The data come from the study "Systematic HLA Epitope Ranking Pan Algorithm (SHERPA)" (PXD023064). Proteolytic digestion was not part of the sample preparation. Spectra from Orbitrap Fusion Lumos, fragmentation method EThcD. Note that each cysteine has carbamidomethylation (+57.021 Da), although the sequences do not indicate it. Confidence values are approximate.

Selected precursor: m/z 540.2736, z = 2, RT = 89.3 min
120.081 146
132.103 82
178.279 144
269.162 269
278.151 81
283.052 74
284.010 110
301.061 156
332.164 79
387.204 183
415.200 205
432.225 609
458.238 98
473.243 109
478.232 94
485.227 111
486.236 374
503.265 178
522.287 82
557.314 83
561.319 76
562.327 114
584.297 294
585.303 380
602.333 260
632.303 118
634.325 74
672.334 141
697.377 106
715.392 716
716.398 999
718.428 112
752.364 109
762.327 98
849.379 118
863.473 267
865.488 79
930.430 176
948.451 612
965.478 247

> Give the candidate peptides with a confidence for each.
DTFPGPYAVL
How sure: 0.99

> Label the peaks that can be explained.
120.081 → F immonium
132.103 → y1
332.164 → PYA internal
415.200 → PGPY internal
478.232 → c4
486.236 → PGPYA internal
562.327 → y5
585.303 → PGPYAV internal
632.303 → c6
716.398 → y7
849.379 → b8
863.473 → y8
930.430 → b9-H2O
948.451 → b9
965.478 → c9

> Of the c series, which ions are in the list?
c4, c6 and c9.

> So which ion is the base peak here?
At m/z 716.398: y7, corresponding to the last 7 residues (PGPYAVL), charge 1+.